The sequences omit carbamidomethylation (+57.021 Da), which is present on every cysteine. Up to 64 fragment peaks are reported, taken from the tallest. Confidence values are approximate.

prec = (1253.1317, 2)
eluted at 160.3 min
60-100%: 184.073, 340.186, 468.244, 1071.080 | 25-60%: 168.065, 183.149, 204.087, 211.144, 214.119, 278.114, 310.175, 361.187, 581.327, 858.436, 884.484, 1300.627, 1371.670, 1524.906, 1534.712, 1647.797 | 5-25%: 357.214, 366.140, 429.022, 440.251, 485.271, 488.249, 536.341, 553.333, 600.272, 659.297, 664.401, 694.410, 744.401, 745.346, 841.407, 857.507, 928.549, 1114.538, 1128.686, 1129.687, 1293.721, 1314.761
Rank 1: YNPLEQLIYAWDDGYQILYK
Estimated confidence: 0.90
Modified residues: none
Chemical formula: C120H169N25O34
Calculated monoisotopic mass: 2504.2264 Da
Mass error: +9.0 ppm
Share of listed intensity explained: 53%
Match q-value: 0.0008
Protein: Olfactomedin-like protein 3A (olfml3b, A0A1S3LAK8)
Measured neutral mass: 2504.249 Da
Order not fixed by the main ion series: Y1-N2, P3-L4, E5-Q6, G14-Y15, Y19-K20
Fragment matches: 278.114 (b2), 310.175 (y2), 340.186 (internal-PLE), 468.244 (internal-PLEQ), 488.249 (b4), 536.341 (y4), 581.327 (internal-PLEQL), 600.272 (b5-17), 664.401 (y5), 694.410 (internal-PLEQLI), 745.346 (b6), 841.407 (b7-17), 858.436 (b7), 884.484 (y7), 1114.538 (y9), 1300.627 (y10), 1371.670 (y11), 1534.712 (y12), 1647.797 (y13)

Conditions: The sample was obtained from Salmo salar. Sample conditions: material: blood plasma. The protease used was trypsin. Acquisition was done on Q Exactive.